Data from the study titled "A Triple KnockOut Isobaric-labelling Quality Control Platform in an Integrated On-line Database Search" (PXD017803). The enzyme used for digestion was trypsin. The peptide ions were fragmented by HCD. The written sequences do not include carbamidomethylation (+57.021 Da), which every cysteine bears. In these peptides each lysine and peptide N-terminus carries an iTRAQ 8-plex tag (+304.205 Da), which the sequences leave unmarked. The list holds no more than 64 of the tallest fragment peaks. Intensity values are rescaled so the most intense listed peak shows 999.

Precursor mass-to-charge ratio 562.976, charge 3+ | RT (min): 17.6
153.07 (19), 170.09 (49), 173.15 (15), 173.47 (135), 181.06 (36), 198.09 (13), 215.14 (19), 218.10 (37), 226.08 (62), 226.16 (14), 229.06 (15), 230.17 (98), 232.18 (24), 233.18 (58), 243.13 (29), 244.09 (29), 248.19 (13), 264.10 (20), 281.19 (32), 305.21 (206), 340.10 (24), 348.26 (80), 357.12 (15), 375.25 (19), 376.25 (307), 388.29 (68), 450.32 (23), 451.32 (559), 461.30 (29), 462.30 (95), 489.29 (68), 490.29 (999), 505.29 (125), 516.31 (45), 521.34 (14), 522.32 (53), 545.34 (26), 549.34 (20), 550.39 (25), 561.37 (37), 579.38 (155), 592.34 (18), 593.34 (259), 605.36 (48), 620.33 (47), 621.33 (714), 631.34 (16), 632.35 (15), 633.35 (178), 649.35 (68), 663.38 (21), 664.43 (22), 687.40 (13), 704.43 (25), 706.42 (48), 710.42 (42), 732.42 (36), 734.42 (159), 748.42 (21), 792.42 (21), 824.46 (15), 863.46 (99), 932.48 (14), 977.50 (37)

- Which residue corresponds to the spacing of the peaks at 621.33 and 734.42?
  Here the gap is 113.09, a match for leucine or isoleucine (L/I) with its residue mass of 113.08.

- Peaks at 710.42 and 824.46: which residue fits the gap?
  The separation is 114.04, consistent with asparagine (N) at residue mass 114.04.

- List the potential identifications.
  #1 ANMLENMQK (confident, 99%)

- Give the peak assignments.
  215.14: int. LE-28; 226.08: int. EN-18; 226.16: y1^2; 243.13: int. LE; 244.09: int. EN; 305.21: cleaved tag; 348.26: a1; 376.25: b1; 451.32: y1; 462.30: a2; 490.29: b2; 561.37: y2-18; 579.38: y2; 593.34: a3; 621.33: b3; 706.42: a4; 710.42: y3; 734.42: b4; 824.46: y4; 863.46: b5; 977.50: b6